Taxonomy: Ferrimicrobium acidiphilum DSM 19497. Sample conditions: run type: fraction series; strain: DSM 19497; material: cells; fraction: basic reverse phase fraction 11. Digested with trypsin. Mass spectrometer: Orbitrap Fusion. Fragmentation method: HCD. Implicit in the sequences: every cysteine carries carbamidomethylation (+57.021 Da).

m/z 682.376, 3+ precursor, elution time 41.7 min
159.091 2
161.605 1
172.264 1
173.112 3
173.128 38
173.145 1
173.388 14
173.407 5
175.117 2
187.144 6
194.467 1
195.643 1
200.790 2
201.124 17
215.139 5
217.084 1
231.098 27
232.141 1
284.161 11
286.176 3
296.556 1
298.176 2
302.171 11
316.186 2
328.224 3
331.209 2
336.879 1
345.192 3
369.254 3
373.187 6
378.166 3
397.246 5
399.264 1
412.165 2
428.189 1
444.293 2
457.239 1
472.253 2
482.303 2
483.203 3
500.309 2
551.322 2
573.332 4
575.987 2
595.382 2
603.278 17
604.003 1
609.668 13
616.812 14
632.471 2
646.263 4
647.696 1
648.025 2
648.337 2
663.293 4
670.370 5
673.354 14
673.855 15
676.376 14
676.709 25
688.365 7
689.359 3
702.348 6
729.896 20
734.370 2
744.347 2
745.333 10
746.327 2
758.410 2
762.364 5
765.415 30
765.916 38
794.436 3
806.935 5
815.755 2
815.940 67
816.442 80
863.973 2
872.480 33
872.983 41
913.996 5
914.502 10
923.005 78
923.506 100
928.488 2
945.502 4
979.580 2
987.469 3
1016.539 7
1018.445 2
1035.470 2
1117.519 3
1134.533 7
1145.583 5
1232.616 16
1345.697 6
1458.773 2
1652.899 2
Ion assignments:
| m/z | ion |
|---|---|
| 173.128 | a2 |
| 175.117 | y1 |
| 187.144 | int. LT-CO |
| 201.124 | b2 |
| 215.139 | int. LT |
| 217.084 | int. SE |
| 232.141 | y2 |
| 284.161 | b3-H2O |
| 286.176 | int. LTA |
| 298.176 | int. TLT-H2O |
| 302.171 | b3 |
| 316.186 | int. TLT |
| 328.224 | int. LTL |
| 331.209 | y3 |
| 397.246 | b4-H2O |
| 399.264 | int. LTAL |
| 444.293 | y4 |
| 573.332 | y5 |
| 616.812 | y11²⁺ |
| 673.354 | y12²⁺ |
| 673.855 | y12²⁺ isotope |
| 676.376 | precursor-H2O³⁺ |
| 676.709 | precursor-H2O³⁺ isotope |
| 688.365 | y6 |
| 729.896 | y13²⁺ |
| 765.415 | y14²⁺ |
| 765.916 | y14²⁺ isotope |
| 806.935 | y15-H2O²⁺ |
| 815.940 | y15²⁺ |
| 816.442 | y15²⁺ isotope |
| 863.973 | y16-NH3²⁺ |
| 872.480 | y16²⁺ |
| 872.983 | y16²⁺ isotope |
| 913.996 | y17-H2O²⁺ |
| 914.502 | y17-H2O²⁺ isotope |
| 923.005 | y17²⁺ |
| 923.506 | y17²⁺ isotope |
| 945.502 | y8 |
| 1016.539 | y9 |
| 1145.583 | y10 |
| 1232.616 | y11 |
| 1345.697 | y12 |
| 1458.773 | y13 |
Candidates, best first: {"SLTLTALLSEAEKDEIVGR": "confident"}
Modified residues: none
Theoretical neutral mass: 2044.1052 Da
Matched intensity: 79%
Precursor neutral mass: 2044.106 Da
Peptide ends: one end was not made by the enzyme
Residues whose order the peaks leave open: S1-L2, E12-K13